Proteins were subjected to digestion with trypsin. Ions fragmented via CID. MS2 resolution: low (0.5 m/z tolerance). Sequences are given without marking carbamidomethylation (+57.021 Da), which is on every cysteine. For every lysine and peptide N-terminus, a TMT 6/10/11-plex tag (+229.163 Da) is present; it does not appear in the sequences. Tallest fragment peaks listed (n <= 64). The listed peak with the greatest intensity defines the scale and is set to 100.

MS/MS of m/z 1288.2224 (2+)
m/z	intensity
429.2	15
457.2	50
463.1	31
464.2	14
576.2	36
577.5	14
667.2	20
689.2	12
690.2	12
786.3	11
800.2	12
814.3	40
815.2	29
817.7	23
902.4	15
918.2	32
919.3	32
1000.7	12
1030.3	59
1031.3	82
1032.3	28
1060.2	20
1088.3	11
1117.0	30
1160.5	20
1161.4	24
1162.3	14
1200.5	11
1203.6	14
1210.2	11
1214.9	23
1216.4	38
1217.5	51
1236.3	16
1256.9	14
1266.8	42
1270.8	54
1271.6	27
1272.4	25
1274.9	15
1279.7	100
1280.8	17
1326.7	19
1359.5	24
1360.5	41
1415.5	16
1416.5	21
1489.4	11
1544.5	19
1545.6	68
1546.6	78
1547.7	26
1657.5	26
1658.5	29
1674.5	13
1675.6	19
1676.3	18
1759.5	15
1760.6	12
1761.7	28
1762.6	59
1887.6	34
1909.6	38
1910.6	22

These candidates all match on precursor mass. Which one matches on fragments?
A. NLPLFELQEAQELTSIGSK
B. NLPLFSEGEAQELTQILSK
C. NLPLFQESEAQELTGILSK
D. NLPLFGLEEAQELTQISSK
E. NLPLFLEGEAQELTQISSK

B, NLPLFSEGEAQELTQILSK. Counting the matched b and y ions gives 7 for A, 21 for B, 11 for C, 7 for D and 7 for E.

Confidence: 0.99
Assigned peaks: {"y2": 463.1, "y3": 576.2, "y4": 689.2, "y6": 918.2, "y7": 1031.3, "y8": 1160.5, "y10": 1359.5, "y12": 1545.6, "y13": 1674.5, "y14": 1761.7, "y17²⁺": 1060.2, "b2": 457.2, "b4": 667.2, "b5": 814.3, "b7": 1030.3, "b9": 1216.4, "b11": 1415.5, "b12": 1544.5, "b13": 1657.5, "y5-NH3": 800.2, "a2": 429.2, "a5": 786.3, "y7 iso1": 1032.3, "y12 iso1": 1546.6, "b13 iso1": 1658.5}